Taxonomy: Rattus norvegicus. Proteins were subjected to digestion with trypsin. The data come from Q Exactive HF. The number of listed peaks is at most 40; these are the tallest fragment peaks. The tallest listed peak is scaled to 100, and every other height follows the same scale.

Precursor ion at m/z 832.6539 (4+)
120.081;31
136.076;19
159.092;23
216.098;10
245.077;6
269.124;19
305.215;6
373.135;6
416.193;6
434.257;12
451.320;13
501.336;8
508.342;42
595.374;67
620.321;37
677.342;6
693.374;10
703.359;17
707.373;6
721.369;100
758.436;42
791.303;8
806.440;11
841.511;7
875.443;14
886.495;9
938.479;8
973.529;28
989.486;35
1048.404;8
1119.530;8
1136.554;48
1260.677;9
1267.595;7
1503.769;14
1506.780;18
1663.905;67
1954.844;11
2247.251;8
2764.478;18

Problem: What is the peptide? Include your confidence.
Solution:
#1 (+304.21)-EGETPGNFMEDEQWLSSISQYSGK(+304.21) (prob. 0.99)

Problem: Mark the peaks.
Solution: [(451.32, "y1"), (508.34, "y2"), (595.37, "y3"), (758.44, "y4"), (886.50, "y5"), (973.53, "y6"), (1260.68, "y9"), (434.26, "b1"), (620.32, "b3"), (721.37, "b4"), (875.44, "b6"), (989.49, "b7"), (1136.55, "b8"), (1267.60, "b9"), (1954.84, "b14"), (703.36, "b4-H2O"), (1119.53, "b8-NH3"), (693.37, "a4"), (216.10, "SQ internal"), (245.08, "ED internal"), (269.12, "PGN internal"), (373.14, "DEQ internal"), (416.19, "PGNF internal"), (120.08, "Imm-F"), (136.08, "Imm-Y"), (159.09, "Imm-W"), (305.22, "whole tag")]

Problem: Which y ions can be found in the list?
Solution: y1, y2, y3, y4, y5, y6 and y9.

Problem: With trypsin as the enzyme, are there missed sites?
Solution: Missed cleavages: none.

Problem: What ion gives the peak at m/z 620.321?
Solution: m/z 620.321 is identified as b3, representing the first 3 residues (EGE), charge 1+.